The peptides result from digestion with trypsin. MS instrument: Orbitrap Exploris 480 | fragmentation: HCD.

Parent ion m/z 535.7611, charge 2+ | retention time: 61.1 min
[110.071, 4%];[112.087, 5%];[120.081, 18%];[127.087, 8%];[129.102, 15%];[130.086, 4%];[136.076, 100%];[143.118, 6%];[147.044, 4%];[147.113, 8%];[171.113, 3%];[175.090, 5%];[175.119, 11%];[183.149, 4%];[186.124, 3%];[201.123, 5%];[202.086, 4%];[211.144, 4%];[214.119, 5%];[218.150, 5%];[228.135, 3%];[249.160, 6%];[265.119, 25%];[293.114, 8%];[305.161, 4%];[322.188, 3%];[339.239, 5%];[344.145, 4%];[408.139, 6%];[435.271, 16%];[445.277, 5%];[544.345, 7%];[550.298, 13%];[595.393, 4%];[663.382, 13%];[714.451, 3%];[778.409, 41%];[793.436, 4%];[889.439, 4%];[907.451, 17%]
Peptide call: YEDIDLFR
Est. probability: 0.99
Elemental formula: C49H71N11O16
Precursor mass error: -0.4 ppm
Bond coverage: 7 of 7
Order not shown by the fragments: none
Identified fragments:
- y1, 175.119
- y2, 322.188
- y3, 435.271
- y4, 550.298
- y5, 663.382
- y6, 778.409
- y7, 907.451
- b2, 293.114
- b3, 408.139
- y2-NH3, 305.161
- y7-H2O, 889.439
- a2, 265.119
- DID internal, 344.145
- imm R-NH3, 112.087
- imm F, 120.081
- imm Y, 136.076